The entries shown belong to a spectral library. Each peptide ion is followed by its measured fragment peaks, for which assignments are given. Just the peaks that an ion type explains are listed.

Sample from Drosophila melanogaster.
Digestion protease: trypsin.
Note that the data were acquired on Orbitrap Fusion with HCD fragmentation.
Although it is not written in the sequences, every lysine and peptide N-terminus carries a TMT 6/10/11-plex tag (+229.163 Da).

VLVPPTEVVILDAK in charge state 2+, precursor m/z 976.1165
230.170  39.1 whole tag
301.243  17.1 a1
329.238  43.4 b1
376.275  11.8 y1
414.327  8.2 a2
425.202  10.1 int(PPTE)
427.218  4.7 int(PTEV)
442.322  100.0 b2
447.312  37.9 y2
513.395  14.5 a3
524.270  14.1 int(PPTEV)
526.286  3.9 int(PTEVV)
541.390  63.6 b3
562.339  12.0 y3
623.339  20.3 int(PPTEVV)
675.423  15.6 y4
705.922  12.8 y11++
788.507  13.6 y5
887.575  10.5 y6
986.642  3.9 y7
1313.785  6.7 y10
1392.829  2.8 y11-H2O
1410.838  29.1 y11
Reliability: very strong